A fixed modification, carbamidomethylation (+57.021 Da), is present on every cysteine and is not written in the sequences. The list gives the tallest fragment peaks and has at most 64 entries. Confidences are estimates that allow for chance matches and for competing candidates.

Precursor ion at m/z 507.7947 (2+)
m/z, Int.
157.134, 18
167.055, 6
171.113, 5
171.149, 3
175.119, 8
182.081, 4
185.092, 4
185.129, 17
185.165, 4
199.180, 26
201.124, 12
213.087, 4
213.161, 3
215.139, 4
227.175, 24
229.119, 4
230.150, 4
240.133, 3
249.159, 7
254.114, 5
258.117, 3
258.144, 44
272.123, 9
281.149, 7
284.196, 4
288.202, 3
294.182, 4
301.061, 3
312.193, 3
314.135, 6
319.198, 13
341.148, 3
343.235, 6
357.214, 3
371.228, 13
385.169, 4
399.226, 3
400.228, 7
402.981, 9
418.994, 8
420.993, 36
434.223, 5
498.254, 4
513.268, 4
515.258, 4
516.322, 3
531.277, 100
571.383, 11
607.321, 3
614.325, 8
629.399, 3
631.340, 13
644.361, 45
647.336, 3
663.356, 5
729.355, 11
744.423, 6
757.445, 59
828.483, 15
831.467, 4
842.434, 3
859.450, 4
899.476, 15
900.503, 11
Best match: SGIIIPDTAK (0.99)
Formula: C45H79N11O15 | Explained intensity: 55% | Cleavages seen: 5 of 9 | Protein: Co-chaperonin GroES (groES, O67942) | Residues: 24-33 | Taxon: Aquifex aeolicus
Ion assignments:
171.113 → internal GI
185.092 → internal PD-CO
199.180 → internal II-CO
201.124 → y2-NH3
213.087 → internal PD
227.175 → internal II
230.150 → a3
240.133 → b3-H2O
258.144 → b3
284.196 → internal GII
314.135 → internal PDT
319.198 → y3
343.235 → a4
371.228 → b4
385.169 → internal PDTA
434.223 → y4
513.268 → y5-H2O
531.277 → y5
644.361 → y6
757.445 → y7

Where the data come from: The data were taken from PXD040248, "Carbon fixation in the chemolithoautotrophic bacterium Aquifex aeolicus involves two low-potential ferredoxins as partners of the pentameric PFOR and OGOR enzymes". Source species: Aquifex aeolicus. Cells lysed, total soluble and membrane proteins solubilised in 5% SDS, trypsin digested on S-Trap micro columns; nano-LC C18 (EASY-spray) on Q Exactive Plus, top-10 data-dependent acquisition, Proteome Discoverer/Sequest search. The sample: strain: VF5; material: cells; medium: SME mineral medium with thiosulfate under H2/CO2; time: late exponential phase; extract: total protein extract (5% SDS), S-Trap digestion. Protein cleavage by trypsin. Fragment ions were generated by HCD.